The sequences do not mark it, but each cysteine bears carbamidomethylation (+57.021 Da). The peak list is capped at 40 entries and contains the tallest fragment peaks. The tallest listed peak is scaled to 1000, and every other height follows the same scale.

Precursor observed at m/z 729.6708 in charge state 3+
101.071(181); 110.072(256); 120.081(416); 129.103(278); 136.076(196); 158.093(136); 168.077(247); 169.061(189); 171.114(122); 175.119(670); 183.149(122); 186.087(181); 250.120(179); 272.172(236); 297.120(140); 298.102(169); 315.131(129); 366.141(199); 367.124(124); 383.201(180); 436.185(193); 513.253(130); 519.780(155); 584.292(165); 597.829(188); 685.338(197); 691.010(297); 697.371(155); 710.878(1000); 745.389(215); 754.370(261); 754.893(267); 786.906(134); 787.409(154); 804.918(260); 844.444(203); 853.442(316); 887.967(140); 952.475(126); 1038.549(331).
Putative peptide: QGES(ph)PTSPERPPFLASNHR
Posterior probability: 0.90
Alternatives: QGESPTS(ph)PERPPFLASNHR 0.05
Mods: phosphorylation on S4 | Calculated mass: 2185.9906 Da | Matched intensity: 66% | Bond coverage: 12 of 18 | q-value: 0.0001 | From protein: TORC1 subunit TCO89 (NCU04795, Q7S6P0) | Residues: 91-109 | Organism: Neurospora crassa | Residues the ladder does not order: Q1-G2, T6-S7, P8-E9, S16-H18
Marked peaks (first sequence):
y1	175.119
y4	513.253
y5	584.292
y6	697.371
y7	844.444
y9	1038.549
y9^2	519.780
y10^2	597.829
y12^2	710.878
y14^2	804.918
y15^2	853.442
b2	186.087
b3	315.131
y13-H2O^2	745.389
y17-H3PO4^2	952.475
b2-H2O	168.077
b2-NH3	169.061
b3-H2O	297.120
b3-NH3	298.102
a1	101.071
a2	158.093
internal-PER	383.201
H immonium	110.072
F immonium	120.081

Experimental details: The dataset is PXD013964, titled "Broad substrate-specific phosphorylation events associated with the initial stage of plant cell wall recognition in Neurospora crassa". Sample: Neurospora crassa. Protein cleavage by trypsin. The mass spectrometer was Q Exactive.